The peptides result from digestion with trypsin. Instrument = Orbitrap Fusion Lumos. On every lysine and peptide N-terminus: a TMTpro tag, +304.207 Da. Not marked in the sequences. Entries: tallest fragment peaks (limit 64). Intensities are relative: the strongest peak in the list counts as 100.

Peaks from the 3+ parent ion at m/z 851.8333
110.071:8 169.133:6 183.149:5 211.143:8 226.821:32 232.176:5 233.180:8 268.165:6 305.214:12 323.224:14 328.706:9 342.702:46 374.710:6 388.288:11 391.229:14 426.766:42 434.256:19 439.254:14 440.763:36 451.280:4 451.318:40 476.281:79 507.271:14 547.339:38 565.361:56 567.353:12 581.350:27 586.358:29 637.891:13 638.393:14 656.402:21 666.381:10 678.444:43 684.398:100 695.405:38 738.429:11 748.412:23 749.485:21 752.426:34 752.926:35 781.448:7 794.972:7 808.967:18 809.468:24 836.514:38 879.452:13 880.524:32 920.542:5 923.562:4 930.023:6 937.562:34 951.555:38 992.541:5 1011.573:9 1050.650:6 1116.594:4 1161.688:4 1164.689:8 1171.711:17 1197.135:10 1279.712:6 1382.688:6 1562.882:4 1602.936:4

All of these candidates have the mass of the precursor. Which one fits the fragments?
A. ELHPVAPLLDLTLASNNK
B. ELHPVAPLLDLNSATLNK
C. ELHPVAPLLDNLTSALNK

Candidate C: ELHPVAPLLDNLTSALNK. Matched b and y fragment ions: 19 for A, 22 for B and 26 for C.

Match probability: 0.99
Ions assigned: {"684.398": "b3+", "476.281": "b6++", "565.361": "y2+", "342.702": "b3++", "678.444": "y3+", "451.318": "y1+", "695.405": "b10++", "547.339": "b2+", "836.514": "y5+", "951.555": "b6+", "440.763": "b5++", "752.926": "b11++ 13C", "752.426": "b11++", "937.562": "y6+", "880.524": "b5+", "581.350": "b8++", "809.468": "b12++ 13C", "656.402": "a3+", "749.485": "y4+", "434.256": "b1+", "808.967": "b12++", "439.254": "PLLD internal", "638.393": "b9++ 13C", "391.229": "b4++", "637.891": "b9++", "305.214": "whole tag", "666.381": "PLLDNL internal", "211.143": "PL internal", "110.071": "H immonium", "1164.689": "y8+", "781.448": "b4+", "268.165": "PVA internal", "1050.650": "y7+", "1279.712": "y9+", "920.542": "y6-NH3+", "183.149": "PL-CO internal", "923.562": "a6+", "1602.936": "y12+", "1161.688": "b8+"}